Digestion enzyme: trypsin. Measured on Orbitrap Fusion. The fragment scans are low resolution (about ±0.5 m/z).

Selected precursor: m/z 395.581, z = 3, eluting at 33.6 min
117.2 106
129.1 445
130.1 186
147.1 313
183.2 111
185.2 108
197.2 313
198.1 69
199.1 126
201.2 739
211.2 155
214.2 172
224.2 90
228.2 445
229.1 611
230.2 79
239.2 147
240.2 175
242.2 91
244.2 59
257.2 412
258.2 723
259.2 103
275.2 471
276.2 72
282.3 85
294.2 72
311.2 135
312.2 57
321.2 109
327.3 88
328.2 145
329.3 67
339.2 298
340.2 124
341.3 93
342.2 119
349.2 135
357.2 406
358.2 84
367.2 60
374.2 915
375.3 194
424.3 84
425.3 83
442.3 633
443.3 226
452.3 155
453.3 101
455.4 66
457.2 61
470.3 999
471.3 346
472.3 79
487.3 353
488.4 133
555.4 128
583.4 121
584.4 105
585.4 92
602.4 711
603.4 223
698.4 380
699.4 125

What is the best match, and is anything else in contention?
KIDLLDIVQK
Estimated confidence: 99%

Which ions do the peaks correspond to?
470.3 b4; 374.2 y3; 602.4 y5; 275.2 y2; 129.1 y1-H2O; 257.2 y2-H2O; 357.2 b3; 698.4 b6; 487.3 y4; 471.3 b4 M+1; 147.1 y1; 339.2 b3-H2O; 603.4 y5 M+1; 375.3 y3 M+1; 214.2 a2; 452.3 b4-H2O; 488.4 y4 M+1; 699.4 b6 M+1; 583.4 b5; 242.2 b2; 224.2 b2-H2O; 244.2 y4++

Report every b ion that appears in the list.
b2, b3, b4, b5 and b6.